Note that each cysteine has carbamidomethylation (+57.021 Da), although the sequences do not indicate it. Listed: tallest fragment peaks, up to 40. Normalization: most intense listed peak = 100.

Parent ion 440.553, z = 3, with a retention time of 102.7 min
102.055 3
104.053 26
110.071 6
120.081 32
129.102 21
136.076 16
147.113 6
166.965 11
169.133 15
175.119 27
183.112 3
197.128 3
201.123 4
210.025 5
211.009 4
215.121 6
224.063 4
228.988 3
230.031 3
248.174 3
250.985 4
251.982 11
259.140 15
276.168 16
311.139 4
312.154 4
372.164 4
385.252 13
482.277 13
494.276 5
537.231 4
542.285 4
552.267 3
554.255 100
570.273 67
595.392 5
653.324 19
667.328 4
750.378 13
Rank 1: KFYMPVDYTR
Chance of being right: 0.99
Monoisotopic mass: 1318.6380 Da
Neutral mass: 1318.637 Da
Residues the ladder does not order: K1-F2, Y3-M4, D7-T9
Assignments:
mz,ion
104.053,M immonium
120.081,F immonium
136.076,Y immonium
169.133,internal-PV-CO
175.119,y1
197.128,internal-PV
248.174,a2
276.168,b2
311.139,internal-FY
312.154,internal-PVD
537.231,y4-NH3
552.267,b4-H2O
554.255,y4
570.273,b4
653.324,y5
667.328,b5
750.378,y6

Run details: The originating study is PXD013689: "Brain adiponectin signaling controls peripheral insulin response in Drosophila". Organism(s): Drosophila melanogaster. Conditions of this sample: material: whole larvae lysate; extract: anti-Myc immunoprecipitation. The digestion used trypsin. The instrument used was Q Exactive.